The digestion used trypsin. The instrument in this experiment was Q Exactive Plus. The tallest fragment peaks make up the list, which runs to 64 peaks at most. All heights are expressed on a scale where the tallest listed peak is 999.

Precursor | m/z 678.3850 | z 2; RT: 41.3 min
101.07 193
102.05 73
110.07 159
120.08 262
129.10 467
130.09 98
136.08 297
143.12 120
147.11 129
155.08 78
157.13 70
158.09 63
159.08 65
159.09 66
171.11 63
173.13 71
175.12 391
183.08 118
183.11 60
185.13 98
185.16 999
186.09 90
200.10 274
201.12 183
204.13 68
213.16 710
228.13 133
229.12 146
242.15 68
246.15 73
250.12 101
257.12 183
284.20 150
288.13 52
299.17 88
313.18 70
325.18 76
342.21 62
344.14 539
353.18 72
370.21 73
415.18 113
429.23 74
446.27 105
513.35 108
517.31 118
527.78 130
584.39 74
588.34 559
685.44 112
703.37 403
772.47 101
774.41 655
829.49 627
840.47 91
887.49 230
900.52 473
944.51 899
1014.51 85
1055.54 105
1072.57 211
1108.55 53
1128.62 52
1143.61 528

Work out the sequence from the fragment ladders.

A precursor at m/z 678.3850 with charge 2+ means a neutral mass of 1354.755 Da.

Here is the y series, read from the C-terminus and starting from water plus a proton (19.018):
y1 175.12: +156.10 = R
y2 246.15: +71.03 = A
y4 446.27: +200.12 = maybe L/I + S, or T + V; order not shown
y5 517.31: +71.04 = A
y6 588.34: +71.03 = A
y7 703.37: +115.03 = D
y8 774.41: +71.04 = A
y9 887.49: +113.08 = L/I
y10 944.51: +57.02 = G
y11 1072.57: +128.06 = Q
y12 1143.61: +71.04 = A
From the last y ion up to MH+: 212.15 = maybe L/I + V; order not shown

b ladder (N-terminus first), start = proton (1.007):
b2 213.16: +212.15 = maybe L/I + V; order not shown
b3 284.20: +71.04 = A

Putting the steps together: [gap 212.15]AQGLADAA[gap 200.12]AR. This is not a full sequence. Mass does not tell L from I, so L stands for either.

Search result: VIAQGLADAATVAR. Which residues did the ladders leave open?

VI accounts for the 212.15 gap (calc. 212.152).
TV accounts for the 200.12 gap (calc. 200.116).
Peptide mass: 1354.757 Da (calculated).

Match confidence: 99%
Ion assignments:
* 185.16 = a2
* 944.51 = y10
* 213.16 = b2
* 774.41 = y8
* 588.34 = y6
* 1143.61 = y12
* 703.37 = y7
* 175.12 = y1
* 200.10 = int AQ
* 887.49 = y9
* 1072.57 = y11
* 101.07 = Imm-Q
* 257.12 = int AQG
* 201.12 = int TV
* 284.20 = b3
* 527.78 = y11-18^2+
* 143.12 = int GL-28
* 517.31 = y5
* 446.27 = y4
* 1055.54 = y11-17
* 185.13 = int IA
* 186.09 = int QG
* 299.17 = int QGL
* 246.15 = y2
* 370.21 = int IAQG
* 173.13 = int TV-28
* 157.13 = int IA-28
* 313.18 = int IAQ
* 242.15 = int GLA
* 171.11 = int GL
* 158.09 = y1-17
* 183.11 = int TV-18